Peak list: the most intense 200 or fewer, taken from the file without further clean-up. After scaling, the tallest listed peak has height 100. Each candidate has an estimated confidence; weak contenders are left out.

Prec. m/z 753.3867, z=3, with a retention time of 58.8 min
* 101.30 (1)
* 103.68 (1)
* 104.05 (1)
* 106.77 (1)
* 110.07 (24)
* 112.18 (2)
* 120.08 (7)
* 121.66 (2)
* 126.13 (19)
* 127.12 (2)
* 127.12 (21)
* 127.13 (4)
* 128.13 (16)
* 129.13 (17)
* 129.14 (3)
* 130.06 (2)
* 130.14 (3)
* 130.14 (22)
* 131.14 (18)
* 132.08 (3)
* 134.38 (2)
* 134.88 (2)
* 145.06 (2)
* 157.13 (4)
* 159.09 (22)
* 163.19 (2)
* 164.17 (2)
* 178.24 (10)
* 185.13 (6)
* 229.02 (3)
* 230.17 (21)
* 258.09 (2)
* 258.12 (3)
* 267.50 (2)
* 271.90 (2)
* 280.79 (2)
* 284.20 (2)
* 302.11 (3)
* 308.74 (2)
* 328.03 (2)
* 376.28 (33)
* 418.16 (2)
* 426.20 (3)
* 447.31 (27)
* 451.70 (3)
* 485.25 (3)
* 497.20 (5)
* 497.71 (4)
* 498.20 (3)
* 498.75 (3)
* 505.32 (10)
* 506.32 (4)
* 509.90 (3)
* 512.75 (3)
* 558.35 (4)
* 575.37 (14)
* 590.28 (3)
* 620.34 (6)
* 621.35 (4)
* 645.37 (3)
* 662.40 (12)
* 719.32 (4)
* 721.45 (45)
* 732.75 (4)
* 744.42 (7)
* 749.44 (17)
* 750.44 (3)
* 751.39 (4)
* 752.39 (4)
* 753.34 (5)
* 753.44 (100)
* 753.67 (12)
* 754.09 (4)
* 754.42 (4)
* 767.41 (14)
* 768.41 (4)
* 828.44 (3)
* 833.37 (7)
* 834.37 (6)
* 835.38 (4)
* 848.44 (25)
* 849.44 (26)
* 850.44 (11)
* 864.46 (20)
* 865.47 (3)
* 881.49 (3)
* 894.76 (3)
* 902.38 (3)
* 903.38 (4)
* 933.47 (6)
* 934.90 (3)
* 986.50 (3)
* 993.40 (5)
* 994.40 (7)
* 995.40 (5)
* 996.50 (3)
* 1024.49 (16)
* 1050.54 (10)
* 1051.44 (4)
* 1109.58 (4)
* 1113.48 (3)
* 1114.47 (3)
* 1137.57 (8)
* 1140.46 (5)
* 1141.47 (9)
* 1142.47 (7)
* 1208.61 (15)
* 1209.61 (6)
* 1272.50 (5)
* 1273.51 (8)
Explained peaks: y_1 at 376.28; y_2 at 447.31; y_3 at 575.37; y_4 at 662.40; y_5 at 749.44; y_7 at 1050.54; b_2 at 185.13; b_3 at 284.20; b_8 at 767.41; b_9 at 864.46; b_10 at 1024.49; b_10 2+ at 512.75; b_11 at 1137.57; b_12 at 1208.61; y_3-NH3 at 558.35; a_2 at 157.13; a_11 at 1109.58; internal GS at 145.06; internal PC[+57.0215] at 258.09; internal AW at 258.12; internal WD at 302.11; internal DSSQ at 418.16; Imm-H at 110.07; Imm-W at 159.09; tag ion at 230.17; tag reporter at 126.13; tag reporter at 127.12; tag reporter at 127.12; tag reporter at 127.13; tag reporter at 128.13; tag reporter at 129.13; tag reporter at 129.14; tag reporter at 130.14; tag reporter at 130.14; tag reporter at 131.14; y_5 iso1 at 750.44; b_8 iso1 at 768.41; b_9 iso1 at 865.47; b_12 iso1 at 1209.61
Best hit: LAVTTHGSPC[+57.0215]LAWDSSQAK[+229.1629]
Posterior probability: 99%
Runners-up: none close
Modifications: carbamidomethylation on C10 and a TMT 6/10/11-plex tag on K19; Chemical formula: C95[13C]4H157N26[15N]O31S; Theoretical neutral mass: 2257.1364 Da; Bond coverage: 12 of 18; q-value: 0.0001; Neutral mass: 2257.138 Da; Stretches of unproven order: L1-A2, T4-S8, W13-D14

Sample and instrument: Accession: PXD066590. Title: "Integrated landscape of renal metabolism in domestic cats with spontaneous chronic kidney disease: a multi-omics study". The sample was taken from Felis catus. Recorded for this sample: material: kidney medulla. Cleavage enzyme: trypsin. Note that the instrument was Orbitrap Fusion Lumos.